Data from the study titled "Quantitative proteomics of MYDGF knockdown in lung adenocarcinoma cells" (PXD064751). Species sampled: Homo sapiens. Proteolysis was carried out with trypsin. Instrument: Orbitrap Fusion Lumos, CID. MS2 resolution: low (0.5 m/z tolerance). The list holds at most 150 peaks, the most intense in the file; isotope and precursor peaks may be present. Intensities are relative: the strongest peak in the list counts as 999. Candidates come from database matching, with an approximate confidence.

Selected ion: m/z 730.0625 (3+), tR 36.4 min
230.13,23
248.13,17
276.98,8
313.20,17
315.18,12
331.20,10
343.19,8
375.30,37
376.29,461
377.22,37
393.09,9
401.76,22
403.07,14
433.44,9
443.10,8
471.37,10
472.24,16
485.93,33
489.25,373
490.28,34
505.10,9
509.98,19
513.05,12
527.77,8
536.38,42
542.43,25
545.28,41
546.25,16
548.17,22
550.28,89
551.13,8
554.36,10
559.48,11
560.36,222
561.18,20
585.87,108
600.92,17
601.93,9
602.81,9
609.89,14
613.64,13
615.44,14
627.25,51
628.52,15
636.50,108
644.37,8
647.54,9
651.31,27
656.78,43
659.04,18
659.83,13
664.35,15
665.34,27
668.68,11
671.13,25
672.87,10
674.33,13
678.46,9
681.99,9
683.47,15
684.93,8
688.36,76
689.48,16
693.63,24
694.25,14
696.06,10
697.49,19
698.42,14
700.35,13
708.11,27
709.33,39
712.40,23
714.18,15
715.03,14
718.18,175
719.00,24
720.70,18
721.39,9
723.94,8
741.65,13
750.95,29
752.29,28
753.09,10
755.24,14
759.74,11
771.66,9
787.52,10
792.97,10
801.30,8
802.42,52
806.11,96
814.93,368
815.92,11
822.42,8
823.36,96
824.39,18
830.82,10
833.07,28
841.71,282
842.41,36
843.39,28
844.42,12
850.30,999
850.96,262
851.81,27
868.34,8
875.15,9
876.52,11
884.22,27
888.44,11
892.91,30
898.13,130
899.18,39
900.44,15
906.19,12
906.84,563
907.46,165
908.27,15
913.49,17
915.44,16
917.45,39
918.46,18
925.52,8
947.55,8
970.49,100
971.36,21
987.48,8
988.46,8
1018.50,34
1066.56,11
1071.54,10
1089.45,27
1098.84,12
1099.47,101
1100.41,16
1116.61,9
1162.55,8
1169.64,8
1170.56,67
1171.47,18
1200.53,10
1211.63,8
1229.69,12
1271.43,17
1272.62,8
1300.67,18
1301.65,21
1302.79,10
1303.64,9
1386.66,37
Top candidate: (tmt)-GPD(-h2o)GLTAFEATDNQAIK(tmt)
Posterior probability: 0.65
Runners-up: (tmt)-GPDGLT(-h2o)AFEATDNQAIK(tmt) [0.10]; something else [0.25]
The fragments leave the site open.
Precursor neutral mass: 2187.166 Da
Peak annotations, assuming the first:
* 376.29 = y1
* 489.25 = y2
* 560.36 = y3
* 688.36 = y4
* 802.42 = y5
* 401.76 = y5²⁺
* 917.45 = y6
* 1018.50 = y7
* 1089.45 = y8
* 545.28 = y8²⁺
* 651.31 = b5
* 752.29 = b6
* 823.36 = b7
* 970.49 = b8
* 485.93 = b8²⁺
* 1099.47 = b9
* 550.28 = b9²⁺
* 1170.56 = b10
* 585.87 = b10²⁺
* 636.50 = b11²⁺
* 1386.66 = b12
* 750.95 = b13²⁺
* 814.93 = b14²⁺
* 850.30 = b15²⁺
* 906.84 = b16²⁺
* 536.38 = y8-H2O²⁺
* 627.25 = b11-H2O²⁺
* 806.11 = b14-H2O²⁺
* 898.13 = b16-H2O²⁺
* 841.71 = b15-H2O²⁺ or b15-NH3²⁺
* 377.22 = y1 13C
* 490.28 = y2 13C
* 561.18 = y3 13C
* 689.48 = y4 13C
* 753.09 = b6 13C
* 824.39 = b7 13C
* 918.46 = y6 13C
* 971.36 = b8 13C
* 1100.41 = b9 13C
* 1171.47 = b10 13C